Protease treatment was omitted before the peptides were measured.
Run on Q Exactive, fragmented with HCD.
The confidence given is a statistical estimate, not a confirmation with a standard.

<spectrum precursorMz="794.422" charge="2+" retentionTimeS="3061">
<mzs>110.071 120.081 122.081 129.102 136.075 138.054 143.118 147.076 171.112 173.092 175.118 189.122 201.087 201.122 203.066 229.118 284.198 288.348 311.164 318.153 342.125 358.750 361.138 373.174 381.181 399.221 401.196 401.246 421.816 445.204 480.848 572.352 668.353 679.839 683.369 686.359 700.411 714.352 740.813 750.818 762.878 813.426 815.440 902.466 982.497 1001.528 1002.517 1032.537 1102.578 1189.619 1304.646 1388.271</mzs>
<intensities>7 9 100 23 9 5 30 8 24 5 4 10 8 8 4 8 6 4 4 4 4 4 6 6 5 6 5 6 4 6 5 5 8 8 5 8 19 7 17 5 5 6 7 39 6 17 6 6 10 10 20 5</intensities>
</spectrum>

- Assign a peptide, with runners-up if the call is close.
  GIIDSTVSDQRQVVA [near certain, 99%]

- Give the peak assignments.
  143.118,a2
171.112,b2
189.122,y2
284.198,b3
399.221,b4
572.352,y5
668.353,b7-18
686.359,b7
700.411,y6
815.440,y7
902.466,y8
1001.528,y9
1102.578,y10
1189.619,y11
1304.646,y12

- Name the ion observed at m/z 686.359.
  m/z 686.359, ion b7, the first 7 residues (GIIDSTV), charge 1+.

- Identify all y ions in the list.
  y2, y5, y6, y7, y8, y9, y10, y11 and y12.

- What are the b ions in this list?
  b2, b3, b4 and b7.

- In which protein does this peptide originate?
  Plasma membrane calcium-transporting ATPase 1 (ATP2B1, P20020), residues 779 to 793.